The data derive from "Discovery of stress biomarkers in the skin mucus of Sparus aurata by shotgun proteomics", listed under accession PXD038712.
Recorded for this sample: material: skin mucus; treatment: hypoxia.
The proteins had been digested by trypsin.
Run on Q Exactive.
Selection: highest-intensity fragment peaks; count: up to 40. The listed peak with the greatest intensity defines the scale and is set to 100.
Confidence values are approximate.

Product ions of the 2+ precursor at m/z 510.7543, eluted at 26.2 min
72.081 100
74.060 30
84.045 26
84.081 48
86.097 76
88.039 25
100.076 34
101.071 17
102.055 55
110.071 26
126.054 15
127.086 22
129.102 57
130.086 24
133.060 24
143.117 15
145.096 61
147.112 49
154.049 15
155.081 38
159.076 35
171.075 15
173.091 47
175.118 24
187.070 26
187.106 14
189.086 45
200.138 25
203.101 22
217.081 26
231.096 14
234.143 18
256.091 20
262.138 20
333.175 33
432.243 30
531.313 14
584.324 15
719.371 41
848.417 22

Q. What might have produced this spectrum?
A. ATEGMVVADK (prob. 0.99)

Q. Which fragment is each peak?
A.
mz,ion
72.08,Imm-V
145.10,a2
129.10,y1-H2O
102.06,Imm-E
147.11,y1
84.08,Imm-K-NH3
173.09,b2
719.37,y7
155.08,b2-H2O
333.18,y3
432.24,y4
74.06,Imm-T
84.05,Imm-E-H2O
88.04,Imm-D
130.09,y1-NH3
848.42,y8
262.14,y2
531.31,y5

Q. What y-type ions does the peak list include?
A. y1, y2, y3, y4, y5, y7 and y8.